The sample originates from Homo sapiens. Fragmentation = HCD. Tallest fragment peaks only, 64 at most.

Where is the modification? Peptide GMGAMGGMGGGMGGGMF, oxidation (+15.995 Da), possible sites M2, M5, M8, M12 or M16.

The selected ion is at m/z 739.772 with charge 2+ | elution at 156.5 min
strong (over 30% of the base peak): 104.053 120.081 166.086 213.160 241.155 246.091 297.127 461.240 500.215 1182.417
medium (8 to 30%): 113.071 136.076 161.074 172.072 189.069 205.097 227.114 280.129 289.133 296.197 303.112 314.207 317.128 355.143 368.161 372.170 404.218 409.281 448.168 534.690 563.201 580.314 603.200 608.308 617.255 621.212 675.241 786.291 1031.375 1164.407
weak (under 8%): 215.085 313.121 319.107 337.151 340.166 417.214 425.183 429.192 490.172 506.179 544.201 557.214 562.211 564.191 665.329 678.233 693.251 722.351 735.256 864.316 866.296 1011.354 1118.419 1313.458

The assignment to M12 agrees with b8 at 693.251, y9 at 786.291 and b11 at 864.316, while the assignment to M8 does not. Fits M12, not M16: y2 at 297.127, b12 at 1011.354 and b15 at 1182.417. On the basis of b5 at 448.168, y9 at 786.291 and y12 at 1031.375, the site that fits is M12, not M5. Assigned site M12: GMGAMGGMGGGM(+15.99)GGGMF.

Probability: 0.99
Matched peaks:
* 104.053 = imm(M)
* 120.081 = imm(F)
* 161.074 = a2
* 166.086 = y1
* 172.072 = int(GGG)
* 189.069 = b2
* 246.091 = b3
* 289.133 = a4
* 297.127 = y2
* 303.112 = int(GGMG)
* 317.128 = b4
* 319.107 = int(GGGM(+15.99))
* 448.168 = b5
* 544.201 = b7-H2O
* 562.211 = b7
* 675.241 = b8-H2O
* 693.251 = b8
* 786.291 = y9
* 864.316 = b11
* 1011.354 = b12
* 1031.375 = y12
* 1118.419 = b15-CH4SO
* 1164.407 = b15-H2O
* 1182.417 = b15
* 1313.458 = b16